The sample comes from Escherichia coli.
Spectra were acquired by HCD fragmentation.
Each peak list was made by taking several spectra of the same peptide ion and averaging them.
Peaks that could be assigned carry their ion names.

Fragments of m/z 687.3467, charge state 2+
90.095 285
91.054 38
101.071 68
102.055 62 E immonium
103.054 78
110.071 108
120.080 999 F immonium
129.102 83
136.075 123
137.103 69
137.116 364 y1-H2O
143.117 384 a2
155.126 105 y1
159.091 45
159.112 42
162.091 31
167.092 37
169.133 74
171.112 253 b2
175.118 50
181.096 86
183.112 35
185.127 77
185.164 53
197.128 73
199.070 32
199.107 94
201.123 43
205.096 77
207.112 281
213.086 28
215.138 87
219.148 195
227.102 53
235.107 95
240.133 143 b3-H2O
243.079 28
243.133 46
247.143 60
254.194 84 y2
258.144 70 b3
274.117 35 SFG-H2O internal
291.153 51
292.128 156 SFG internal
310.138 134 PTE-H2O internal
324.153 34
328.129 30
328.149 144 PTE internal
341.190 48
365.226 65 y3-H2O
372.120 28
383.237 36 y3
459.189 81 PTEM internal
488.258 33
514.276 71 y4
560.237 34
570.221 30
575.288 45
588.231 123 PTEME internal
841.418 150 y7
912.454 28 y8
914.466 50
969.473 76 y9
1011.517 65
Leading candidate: GLSFGAPTEMEVK[Label:13C(6)15N(2)]
Reliability: 0.99
Modified residues: a heavy SILAC label on K13
Intensity explained: 54%
Protein match: Glutamate-1-semialdehyde 2,1-aminomutase (hemL, P23893)
Taxon: Escherichia coli